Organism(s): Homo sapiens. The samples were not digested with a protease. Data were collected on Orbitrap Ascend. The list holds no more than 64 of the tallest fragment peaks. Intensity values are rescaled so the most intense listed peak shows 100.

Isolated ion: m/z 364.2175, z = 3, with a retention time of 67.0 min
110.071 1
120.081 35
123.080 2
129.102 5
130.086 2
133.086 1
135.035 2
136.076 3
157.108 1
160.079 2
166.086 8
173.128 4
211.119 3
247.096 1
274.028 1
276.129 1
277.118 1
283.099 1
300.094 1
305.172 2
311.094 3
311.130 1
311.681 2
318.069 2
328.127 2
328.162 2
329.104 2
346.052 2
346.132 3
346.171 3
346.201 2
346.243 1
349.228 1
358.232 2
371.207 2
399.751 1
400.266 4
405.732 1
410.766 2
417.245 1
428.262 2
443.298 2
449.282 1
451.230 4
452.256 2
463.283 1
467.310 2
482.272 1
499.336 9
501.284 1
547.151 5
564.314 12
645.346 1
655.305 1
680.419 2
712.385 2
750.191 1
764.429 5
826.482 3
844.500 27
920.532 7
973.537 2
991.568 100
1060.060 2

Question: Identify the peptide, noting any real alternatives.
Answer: VARSILREF
Posterior probability: 99%

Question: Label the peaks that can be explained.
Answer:
  120.081 F immonium
  166.086 y1
  277.118 y2-H2O
  428.262 internal-ARSI
  451.230 y3
  452.256 y7-NH3²⁺
  463.283 b8²⁺
  564.314 y4
  764.429 y6
  920.532 y7
  991.568 y8

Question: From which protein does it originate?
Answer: E3 ubiquitin-protein ligase CBL-B (CBLB, Q13191), residues 962 to 970.